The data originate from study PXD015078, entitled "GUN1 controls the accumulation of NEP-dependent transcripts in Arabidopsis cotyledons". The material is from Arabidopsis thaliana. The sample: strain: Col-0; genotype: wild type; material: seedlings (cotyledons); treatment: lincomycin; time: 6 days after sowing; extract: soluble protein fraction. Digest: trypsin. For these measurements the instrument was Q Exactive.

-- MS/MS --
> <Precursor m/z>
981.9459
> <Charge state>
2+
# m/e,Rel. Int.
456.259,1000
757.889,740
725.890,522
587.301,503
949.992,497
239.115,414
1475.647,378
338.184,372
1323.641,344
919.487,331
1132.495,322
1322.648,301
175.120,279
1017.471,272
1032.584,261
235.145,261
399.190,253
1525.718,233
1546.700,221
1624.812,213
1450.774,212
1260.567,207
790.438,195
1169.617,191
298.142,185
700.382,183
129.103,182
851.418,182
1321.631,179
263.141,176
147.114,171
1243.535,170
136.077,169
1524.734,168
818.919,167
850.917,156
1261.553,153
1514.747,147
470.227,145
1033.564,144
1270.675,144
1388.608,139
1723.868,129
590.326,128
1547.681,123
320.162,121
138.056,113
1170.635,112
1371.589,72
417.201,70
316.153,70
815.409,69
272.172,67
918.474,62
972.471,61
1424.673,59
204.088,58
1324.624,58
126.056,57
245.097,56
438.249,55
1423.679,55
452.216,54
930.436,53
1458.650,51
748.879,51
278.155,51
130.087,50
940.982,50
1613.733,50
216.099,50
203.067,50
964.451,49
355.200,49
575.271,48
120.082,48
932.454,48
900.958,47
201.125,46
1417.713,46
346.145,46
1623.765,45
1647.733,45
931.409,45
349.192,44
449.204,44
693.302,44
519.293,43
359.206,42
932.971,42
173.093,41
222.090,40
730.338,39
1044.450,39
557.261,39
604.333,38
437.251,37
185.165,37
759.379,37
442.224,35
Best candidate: DSLTASQQDSDDIMPSPR (0.99)
Modifications: none
Chemical formula: C78H127N23O34S
Theoretical neutral mass: 1961.8636 Da
Precursor error: +6.9 ppm
Explained intensity: 33%
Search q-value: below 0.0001
Measured neutral mass: 1961.877 Da
Residues the ladder does not order: D1-S2
Marked peaks: y4 456.259 | y5 587.301 | y13 1475.647 | y10 1132.495 | y1 175.120 | y9 1017.471 | b4-H2O 399.190 | y14 1546.700 | y11 1260.567 | b3-H2O 298.142 | y6 700.382 | y11-NH3 1243.535 | b5-H2O 470.227 | y12 1388.608 | y12-NH3 1371.589 | b4 417.201 | b3 316.153 | y7 815.409 | y2 272.172 | y4-H2O 438.249 | y8 930.436 | b2 203.067 | b6 575.271 | y15 1647.733 | y3 359.206 | b6-H2O 557.261